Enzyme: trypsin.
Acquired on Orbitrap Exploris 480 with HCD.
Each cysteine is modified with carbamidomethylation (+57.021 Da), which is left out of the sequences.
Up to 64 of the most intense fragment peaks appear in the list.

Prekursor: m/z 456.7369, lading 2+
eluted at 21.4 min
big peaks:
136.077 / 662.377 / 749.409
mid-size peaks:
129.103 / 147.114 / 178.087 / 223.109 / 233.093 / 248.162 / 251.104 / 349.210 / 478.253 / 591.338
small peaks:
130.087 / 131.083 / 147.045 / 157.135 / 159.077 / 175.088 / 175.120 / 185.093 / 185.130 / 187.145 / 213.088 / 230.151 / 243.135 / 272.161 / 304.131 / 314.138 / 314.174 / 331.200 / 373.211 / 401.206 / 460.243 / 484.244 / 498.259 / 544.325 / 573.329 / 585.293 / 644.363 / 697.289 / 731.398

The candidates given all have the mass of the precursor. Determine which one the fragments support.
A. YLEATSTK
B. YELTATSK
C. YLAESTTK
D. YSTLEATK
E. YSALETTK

The answer is E, YSALETTK. Number of matched b and y ions: 3 for A, 2 for B, 4 for C, 5 for D and 8 for E.

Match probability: 0.99
Peak annotations: 129.103 y1-H2O; 130.087 y1-NH3; 131.083 SA-CO internal; 136.077 imm(Y); 147.114 y1; 157.135 AL-CO internal; 159.077 SA internal; 185.130 AL internal; 223.109 a2; 230.151 y2-H2O; 233.093 b2-H2O; 243.135 LE internal; 248.162 y2; 251.104 b2; 272.161 SAL internal; 304.131 b3-H2O; 314.174 ALE internal; 331.200 y3-H2O; 349.210 y3; 401.206 SALE internal; 460.243 y4-H2O; 478.253 y4; 573.329 y5-H2O; 591.338 y5; 644.363 y6-H2O; 662.377 y6; 731.398 y7-H2O; 749.409 y7